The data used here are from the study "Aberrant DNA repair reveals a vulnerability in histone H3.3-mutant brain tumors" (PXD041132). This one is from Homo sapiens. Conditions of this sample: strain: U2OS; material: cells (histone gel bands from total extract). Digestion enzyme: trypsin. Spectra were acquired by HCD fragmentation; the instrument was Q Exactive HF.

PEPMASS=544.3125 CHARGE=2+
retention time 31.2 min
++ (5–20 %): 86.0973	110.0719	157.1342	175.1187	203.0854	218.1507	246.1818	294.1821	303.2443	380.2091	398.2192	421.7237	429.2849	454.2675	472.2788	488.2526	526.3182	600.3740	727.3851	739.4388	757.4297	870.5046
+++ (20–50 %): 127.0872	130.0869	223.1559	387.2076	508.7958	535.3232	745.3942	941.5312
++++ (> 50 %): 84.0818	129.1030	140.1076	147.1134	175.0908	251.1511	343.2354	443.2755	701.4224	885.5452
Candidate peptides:
#1 AMK(+56.03)TKEPVK (highly likely, 90%)
Calculated monoisotopic mass: 1086.6107 Da | Precursor mass error: -0.2 ppm | Share of listed intensity explained: 63% | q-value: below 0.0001 | From protein: Heterogeneous nuclear ribonucleoprotein D0 (HNRNPD, Q14103) | Taxon: Homo sapiens
Annotation:
y1	147.1134
imm K-17	84.0818
y1-18	129.1030
y6	701.4224
a2	175.0908
y7^2	443.2755
y7	885.5452
y3	343.2354
y1-17	130.0869
y8^2	508.7958
b3	387.2076
b6	745.3942
y4-18	454.2675
y5	600.3740
b2	203.0854
y4	472.2788
b6-18	727.3851
b7^2	421.7237
b4	488.2526
y2	246.1818